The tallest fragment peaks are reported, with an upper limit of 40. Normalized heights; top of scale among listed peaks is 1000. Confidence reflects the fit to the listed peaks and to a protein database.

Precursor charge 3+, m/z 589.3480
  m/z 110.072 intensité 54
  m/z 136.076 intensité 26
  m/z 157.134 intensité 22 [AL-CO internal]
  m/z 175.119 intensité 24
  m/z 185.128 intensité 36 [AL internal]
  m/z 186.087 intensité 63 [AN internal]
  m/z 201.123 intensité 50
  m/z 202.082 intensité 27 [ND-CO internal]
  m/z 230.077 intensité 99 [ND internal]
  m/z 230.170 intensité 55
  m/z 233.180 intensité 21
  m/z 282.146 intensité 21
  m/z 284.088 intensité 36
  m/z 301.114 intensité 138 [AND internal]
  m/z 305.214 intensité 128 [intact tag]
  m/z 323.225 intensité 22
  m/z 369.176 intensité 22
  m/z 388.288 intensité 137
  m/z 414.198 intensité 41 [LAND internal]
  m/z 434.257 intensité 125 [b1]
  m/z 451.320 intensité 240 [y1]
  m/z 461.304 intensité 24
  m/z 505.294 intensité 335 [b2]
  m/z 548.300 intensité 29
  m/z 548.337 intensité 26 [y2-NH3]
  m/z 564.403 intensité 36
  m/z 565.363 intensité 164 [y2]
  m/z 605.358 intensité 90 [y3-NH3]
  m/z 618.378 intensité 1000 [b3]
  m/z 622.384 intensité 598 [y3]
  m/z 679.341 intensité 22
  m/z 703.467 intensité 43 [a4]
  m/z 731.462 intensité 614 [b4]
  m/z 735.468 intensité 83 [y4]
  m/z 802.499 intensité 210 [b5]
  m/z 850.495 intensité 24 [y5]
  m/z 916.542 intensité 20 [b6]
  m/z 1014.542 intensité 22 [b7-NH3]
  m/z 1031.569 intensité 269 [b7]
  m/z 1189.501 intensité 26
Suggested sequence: [TMTpro]-EALLANDLGNK[TMTpro], probability 99%
Modifications: a TMTpro tag on the N-terminus and a TMTpro tag on K11
Chemical formula: C65[13C]14H134N16[15N]4O24
Precursor error: -0.5 ppm
Explained intensity: 88%
Bonds covered: 10 of 10

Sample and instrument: In terms of species, the sample is from Python bivittatus. Enzyme used for proteolysis: trypsin. The spectra were recorded on Q Exactive HF-X. Fragments with a clear isotope pattern were recalculated as singly charged ions.